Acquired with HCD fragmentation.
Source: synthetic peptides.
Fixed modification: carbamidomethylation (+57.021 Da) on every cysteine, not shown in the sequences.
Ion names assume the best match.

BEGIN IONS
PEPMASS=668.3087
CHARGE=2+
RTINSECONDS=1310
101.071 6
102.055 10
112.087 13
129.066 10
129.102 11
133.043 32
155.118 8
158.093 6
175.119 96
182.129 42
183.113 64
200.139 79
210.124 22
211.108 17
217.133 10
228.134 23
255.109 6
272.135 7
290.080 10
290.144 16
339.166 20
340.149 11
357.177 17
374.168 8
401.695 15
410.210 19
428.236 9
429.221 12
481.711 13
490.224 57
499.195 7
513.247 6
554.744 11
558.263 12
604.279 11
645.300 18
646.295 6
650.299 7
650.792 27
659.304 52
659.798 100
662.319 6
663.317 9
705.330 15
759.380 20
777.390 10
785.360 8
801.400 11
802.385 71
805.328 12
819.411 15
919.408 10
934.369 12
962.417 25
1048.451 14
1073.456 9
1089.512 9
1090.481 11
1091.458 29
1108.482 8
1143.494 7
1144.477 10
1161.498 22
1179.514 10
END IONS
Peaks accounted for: a1 = 101.071; E immonium = 102.055; R-NH3 immonium = 112.087; C(cam) immonium = 133.043; y1-NH3 = 158.093; y1 = 175.119; a2 = 200.139; b2-H2O = 210.124; b2-NH3 = 211.108; b2 = 228.134; y2-H2O = 272.135; internal EC = 290.080; y2 = 290.144; b3-H2O = 339.166; b3-NH3 = 340.149; b3 = 357.177; internal PFE = 374.168; y6-NH3^2 = 401.695; y6^2 = 410.210; y3-H2O = 428.236; y3-NH3 = 429.221; y7-NH3^2 = 481.711; y7^2 = 490.224; b4-H2O = 499.195; y8^2 = 554.744; y4-NH3 = 558.263; y9^2 = 604.279; internal PFERD = 645.300; precursor-H2O^2 = 659.304; precursor-NH3^2 = 659.798; y5-NH3 = 705.330; y6-H2O = 801.400; y6-NH3 = 802.385; y6 = 819.411; y7-NH3 = 962.417; y8-H2O = 1090.481; y8-NH3 = 1091.458; y8 = 1108.482; b9-H2O = 1143.494; b9-NH3 = 1144.477; b9 = 1161.498
Candidates, best first:
  QVECPFERDR (confidence 0.99)
Chemical formula: C55H86N18O19S | Calculated mass: 1334.6037 Da | Precursor mass error: -0.7 ppm | Intensity explained: 74% | Order not shown by the fragments: P5-R8